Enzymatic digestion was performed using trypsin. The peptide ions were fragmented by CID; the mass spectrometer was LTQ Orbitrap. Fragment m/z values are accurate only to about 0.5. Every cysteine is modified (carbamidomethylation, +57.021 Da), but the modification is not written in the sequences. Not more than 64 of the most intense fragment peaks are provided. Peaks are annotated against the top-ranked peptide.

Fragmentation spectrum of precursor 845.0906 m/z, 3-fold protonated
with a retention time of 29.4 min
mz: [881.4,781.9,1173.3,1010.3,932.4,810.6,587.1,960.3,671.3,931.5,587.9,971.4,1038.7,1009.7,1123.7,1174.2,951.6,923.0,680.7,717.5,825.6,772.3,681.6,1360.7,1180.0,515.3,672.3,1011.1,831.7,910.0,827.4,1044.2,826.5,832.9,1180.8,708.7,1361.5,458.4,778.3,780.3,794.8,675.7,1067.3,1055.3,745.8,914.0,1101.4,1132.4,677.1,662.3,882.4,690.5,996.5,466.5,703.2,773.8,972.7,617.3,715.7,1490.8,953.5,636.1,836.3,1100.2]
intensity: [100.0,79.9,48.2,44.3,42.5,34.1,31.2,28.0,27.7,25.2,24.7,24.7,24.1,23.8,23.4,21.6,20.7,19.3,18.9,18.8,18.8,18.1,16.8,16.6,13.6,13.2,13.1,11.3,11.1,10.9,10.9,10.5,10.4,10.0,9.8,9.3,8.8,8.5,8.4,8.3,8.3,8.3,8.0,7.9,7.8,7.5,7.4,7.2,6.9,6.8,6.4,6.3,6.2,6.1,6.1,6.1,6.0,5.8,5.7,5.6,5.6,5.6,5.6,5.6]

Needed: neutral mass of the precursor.
Mass (neutral) 2532.250 Da, computed as (m/z − 1.00728) × 3.

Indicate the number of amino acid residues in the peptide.
Residue count: 25.

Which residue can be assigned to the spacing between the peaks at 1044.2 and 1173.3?
gap=129.1; residue=glutamate (E); residue mass=129.0

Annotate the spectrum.
y5 at 515.3, y7 +GV at 671.3, y8 +T at 772.3, y11 +GAA at 971.4, y14 +PYE at 1360.7, y14^2 at 680.7, y23^3 at 778.3, b10 at 1044.2, b11 +E at 1173.3, b11^2 at 587.1, b13^2 +PY at 717.5, b14^2 +E at 781.9, b15^2 +G at 810.6, b17^2 +AA at 881.4, b18^2 +T at 932.4, b19^2 +G at 960.3, b20^2 +V at 1010.3, b21^2 +G at 1038.7, b22^2 +G at 1067.3, b24^2 +II at 1180.0, y11-18 at 953.5, b18-18^2 at 923.0, y22^2 or b23^2 at 1123.7, y7 13C at 672.3, b11 13C at 1174.2, y14 13C at 1361.5

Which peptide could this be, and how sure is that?
#1 AESHNHPSAIEPYEGAATGVGGIIR	0.99

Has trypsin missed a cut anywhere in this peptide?
The peptide contains none.

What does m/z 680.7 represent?
Peak at m/z 680.7, assigned y14^2: the last 14 residues (PYEGAATGVGGIIR), charge 2+.

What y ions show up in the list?
y5, y7, y8, y11, y14 and y23.